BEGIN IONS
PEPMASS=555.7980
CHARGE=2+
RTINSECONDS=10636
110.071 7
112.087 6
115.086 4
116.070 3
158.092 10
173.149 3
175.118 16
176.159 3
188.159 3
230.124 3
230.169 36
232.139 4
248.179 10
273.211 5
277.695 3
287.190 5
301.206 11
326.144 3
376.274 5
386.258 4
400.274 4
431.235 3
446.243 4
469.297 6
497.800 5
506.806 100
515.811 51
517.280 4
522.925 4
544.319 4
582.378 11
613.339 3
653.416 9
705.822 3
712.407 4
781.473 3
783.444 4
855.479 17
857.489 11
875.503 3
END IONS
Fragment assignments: y1 +R = 175.118, y2 +G = 232.139, y4 +AQ = 431.235, y5 +I = 544.319, b1 +[+229.1629]-A = 301.206, b2 +V = 400.274, y1-NH3 = 158.092, y6-H3PO4 = 613.339, y7-H3PO4 = 712.407, b3-H3PO4 = 469.297, b4-H3PO4 = 582.378, b5-H3PO4 = 653.416, b6-H3PO4 = 781.473, a1 = 273.211, precursor-H3PO4^2 = 506.806, R-NH3 immonium = 112.087, cleaved tag = 230.169
Possible peptides:
1. [+229.1629]-AVS[+79.9663]IAQGR (0.99)
Modifications: a TMT 6/10/11-plex tag on the N-terminus and phosphorylation on S3
Chemical formula: C41[13C]4H81N13[15N]O16P
Intensity explained: 59%
Cleavages seen: 6 of 7
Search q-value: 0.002
Source protein: Uncharacterized protein (CHLRE_12g497200v5, A8JGM3)
Location: 441-448
Taxon: Chlamydomonas reinhardtii
Residues whose order the peaks leave open: A5-Q6

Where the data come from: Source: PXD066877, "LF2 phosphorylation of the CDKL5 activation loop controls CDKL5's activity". Organism(s): Chlamydomonas reinhardtii. Sample details: method: TMT 6-plex, Q Exactive Plus. The protease used was trypsin. Peptide fragmentation: HCD.